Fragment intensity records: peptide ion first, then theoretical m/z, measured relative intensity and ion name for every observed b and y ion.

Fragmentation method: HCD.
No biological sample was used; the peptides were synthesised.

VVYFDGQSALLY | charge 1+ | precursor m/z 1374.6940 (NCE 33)
(199.144,56) b2
(295.165,8) y2
(362.207,100) b3
(509.276,27) b4
(624.303,61) b5
(681.324,24) b6
(809.383,52) b7
(896.415,41) b8
(967.452,49) b9
(1080.536,22) b10

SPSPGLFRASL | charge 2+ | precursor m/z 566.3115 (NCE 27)
(132.102,2) y1
(185.092,40) b2
(219.134,3) y2
(272.124,27) b3
(369.177,2) b4
(421.730,1) b8^2+
(426.198,1) b5
(430.753,75) y8^2+
(446.272,4) y4
(457.248,2) b9^2+
(474.269,39) y9^2+
(500.764,5) b10^2+
(522.795,20) y10^2+
(539.282,2) b6
(593.341,16) y5
(706.425,8) y6
(763.446,21) y7
(842.452,1) b8
(860.499,100) y8
(913.489,1) b9
(947.531,42) y9
(1000.521,1) b10

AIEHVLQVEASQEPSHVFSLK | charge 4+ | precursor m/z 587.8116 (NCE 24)
(147.113,3) y1
(185.128,7) b2
(260.197,1) y2
(332.195,3) b6^2+
(347.229,3) y3
(396.224,37) b7^2+
(420.219,4) y11^3+
(443.898,4) y12^3+
(445.758,17) b8^2+
(451.230,3) b4
(457.758,11) y8^2+
(486.912,2) y13^3+
(494.297,4) y4
(510.280,14) b9^2+
(519.935,7) y14^3+
(522.280,5) y9^2+
(545.798,3) b10^2+
(550.298,15) b5
(562.621,1) y15^3+
(586.309,9) y10^2+
(589.314,1) b11^2+
(593.366,2) y5
(629.825,45) y11^2+
(663.382,25) b6
(665.344,100) y12^2+
(679.025,1) y18^3+
(722.039,12) y19^3+
(729.865,74) y13^2+
(779.399,44) y14^2+
(791.441,54) b7
(817.457,1) y7
(843.428,2) y15^2+
(890.509,20) b8
(914.509,24) y8
(1019.552,3) b9
(1043.552,5) y9

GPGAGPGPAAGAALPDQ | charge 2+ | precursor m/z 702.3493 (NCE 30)
(147.076,38) y1
(155.081,1) b2
(212.103,1) b3
(262.103,19) y2
(359.156,100) y3
(437.214,1) b6
(472.240,6) y4
(494.236,2) b7
(662.326,3) b9
(733.363,4) b10
(742.373,1) y8
(790.384,2) b11
(861.421,5) b12
(932.458,11) b13
(1045.542,29) b14
(1257.622,3) b16

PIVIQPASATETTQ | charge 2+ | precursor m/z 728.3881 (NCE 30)
(147.076,100) y1
(211.144,29) b2
(248.124,50) y2
(310.213,40) b3
(349.172,8) y3
(423.297,18) b4
(551.355,46) b5
(806.477,9) b8
(877.514,11) b9
(905.421,20) y9
(978.562,5) b10
(1309.700,5) b13

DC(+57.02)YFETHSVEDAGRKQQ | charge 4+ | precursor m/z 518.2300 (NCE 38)
(147.076,100) y1
(275.135,5) y2
(276.065,22) b2
(344.198,19) y6^2+
(403.230,6) y3
(418.878,11) y11^3+
(452.560,7) y12^3+
(466.233,9) y8^2+
(559.283,14) y10^2+
(616.353,15) y5
(627.813,25) y11^2+
(678.337,17) y12^2+
(687.390,19) y6
(742.858,8) y13^2+
(802.417,16) y7
(816.392,14) y14^2+
(931.459,19) y8
(1030.528,10) y9
(1117.560,16) y10

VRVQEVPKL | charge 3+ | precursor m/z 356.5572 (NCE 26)
(132.102,5) y1
(179.128,8) y3^2+
(228.663,1) y4^2+
(242.156,7) b4^2+
(256.177,18) b2
(260.197,24) y2
(306.677,9) b5^2+
(355.245,10) b3
(357.250,100) y3
(456.318,10) y4
(483.304,28) b4
(484.798,6) y8^2+
(585.361,9) y5
(612.346,88) b5
(711.415,2) b6

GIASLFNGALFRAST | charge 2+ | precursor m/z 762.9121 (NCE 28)
(120.066,2) y1
(171.113,34) b2
(207.098,4) y2
(242.150,23) b3
(278.135,2) y3
(329.182,32) b4
(434.236,30) y4
(442.266,15) b5
(542.283,4) y10^2+
(581.304,39) y5
(589.334,7) b6
(598.825,2) y11^2+
(624.348,7) b12^2+
(642.341,4) y12^2+
(659.867,5) b13^2+
(677.859,5) y13^2+
(694.388,35) y6
(703.377,9) b7
(760.399,2) b8
(765.425,16) y7
(822.447,58) y8
(831.436,3) b9
(936.490,70) y9
(944.520,3) b10
(1083.558,100) y10
(1091.588,2) b11
(1196.642,19) y11
(1247.690,5) b12
(1283.674,20) y12
(1318.727,3) b13
(1354.711,12) y13

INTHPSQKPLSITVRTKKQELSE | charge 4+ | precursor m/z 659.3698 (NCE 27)
(148.060,6) y1
(228.134,5) b2
(235.092,3) y2
(453.743,3) b8^2+
(466.241,5) b4
(577.000,14) y15^3+
(650.326,3) b6
(659.870,100) y11^2+
(723.746,17) y19^3+
(759.928,6) y13^2+
(769.432,5) y20^3+
(778.384,5) b7
(800.796,3) b21^3+
(803.115,9) y21^3+
(816.470,3) y14^2+
(841.129,14) y22^3+
(864.996,17) y15^2+
(906.479,3) b8
(1085.115,2) y19^2+

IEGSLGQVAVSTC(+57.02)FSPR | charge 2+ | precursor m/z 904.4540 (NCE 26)
(243.134,8) b2
(272.172,11) y2
(300.155,4) b3
(359.204,12) y3
(387.187,15) b4
(500.271,7) b5
(506.272,4) y4
(557.293,3) b6
(666.303,10) y5
(685.352,10) b7
(711.364,2) y13^2+
(767.350,15) y6
(783.391,8) y15^2+
(784.420,18) b8
(847.912,5) y16^2+
(854.383,76) y7
(953.451,44) y8
(954.525,14) b10
(1024.488,100) y9
(1041.557,2) b11
(1123.556,48) y10
(1251.615,19) y11
(1308.636,59) y12
(1421.721,12) y13
(1508.753,2) y14
(1565.774,7) y15

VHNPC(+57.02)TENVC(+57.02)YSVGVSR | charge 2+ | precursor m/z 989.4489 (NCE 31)
(237.135,100) b2
(262.151,3) y2
(351.178,76) b3
(418.241,13) y4
(604.341,9) y6
(767.405,8) y7
(814.364,16) y14^2+
(871.385,8) y15^2+
(927.435,21) y8
(939.915,13) y16^2+
(1026.504,10) y9
(1140.547,14) y10
(1269.589,8) y11
(1370.637,10) y12
(1530.667,4) y13
(1627.720,42) y14
(1741.763,8) y15

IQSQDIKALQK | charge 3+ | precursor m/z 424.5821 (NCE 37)
(147.113,100) y1
(242.150,41) b2
(275.171,29) y2
(329.182,8) b3
(350.739,7) y6^2+
(388.255,32) y3
(459.293,70) y4
(515.798,7) y9^2+
(572.267,6) b5
(587.388,54) y5
(700.472,29) y6
(815.499,27) y7
(884.484,5) b8
(1030.589,6) y9

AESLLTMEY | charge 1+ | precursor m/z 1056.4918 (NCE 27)
(201.087,20) b2
(288.119,42) b3
(311.124,38) y2
(401.203,100) b4
(442.164,26) y3
(514.287,88) b5
(543.212,44) y4
(615.335,97) b6
(656.296,41) y5
(746.375,68) b7
(769.380,12) y6
(856.412,6) y7
(875.418,71) b8